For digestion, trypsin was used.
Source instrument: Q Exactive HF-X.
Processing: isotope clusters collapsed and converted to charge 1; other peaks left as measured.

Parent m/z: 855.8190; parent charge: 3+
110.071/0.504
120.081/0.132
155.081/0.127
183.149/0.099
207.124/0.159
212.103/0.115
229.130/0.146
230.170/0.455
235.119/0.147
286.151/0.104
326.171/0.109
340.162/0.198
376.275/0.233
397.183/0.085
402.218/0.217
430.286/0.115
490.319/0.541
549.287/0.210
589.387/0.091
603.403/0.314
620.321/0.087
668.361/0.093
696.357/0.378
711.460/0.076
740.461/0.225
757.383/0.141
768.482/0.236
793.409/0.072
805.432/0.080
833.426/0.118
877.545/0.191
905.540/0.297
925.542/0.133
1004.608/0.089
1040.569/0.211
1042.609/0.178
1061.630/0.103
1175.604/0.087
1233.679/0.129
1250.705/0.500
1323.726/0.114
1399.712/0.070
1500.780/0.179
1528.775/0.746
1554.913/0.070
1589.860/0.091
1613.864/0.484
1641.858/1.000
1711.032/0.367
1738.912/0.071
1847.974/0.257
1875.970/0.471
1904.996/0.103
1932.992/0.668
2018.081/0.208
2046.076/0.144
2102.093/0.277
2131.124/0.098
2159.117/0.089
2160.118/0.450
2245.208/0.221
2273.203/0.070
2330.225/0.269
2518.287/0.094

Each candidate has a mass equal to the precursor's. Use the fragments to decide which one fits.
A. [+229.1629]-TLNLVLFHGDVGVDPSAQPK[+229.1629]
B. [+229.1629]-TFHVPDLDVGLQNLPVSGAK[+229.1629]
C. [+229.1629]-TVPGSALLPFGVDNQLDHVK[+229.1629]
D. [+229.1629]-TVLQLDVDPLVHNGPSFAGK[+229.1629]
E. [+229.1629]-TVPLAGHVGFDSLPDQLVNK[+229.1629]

Final answer: E, [+229.1629]-TVPLAGHVGFDSLPDQLVNK[+229.1629]. The b and y ions that match come to 1 for A, 1 for B, 3 for C, 2 for D and 11 for E.

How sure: 99%
Fragment assignments: 110.071 -> imm. H; 120.081 -> imm. F; 230.170 -> cleaved tag; 376.275 -> y1+; 430.286 -> b2+; 490.319 -> y2+; 589.387 -> y3+; 711.460 -> b5+; 768.482 -> b6+; 877.545 -> a7+; 905.540 -> b7+; 1004.608 -> b8+; 1042.609 -> y7+; 1061.630 -> b9+; 1323.726 -> b11+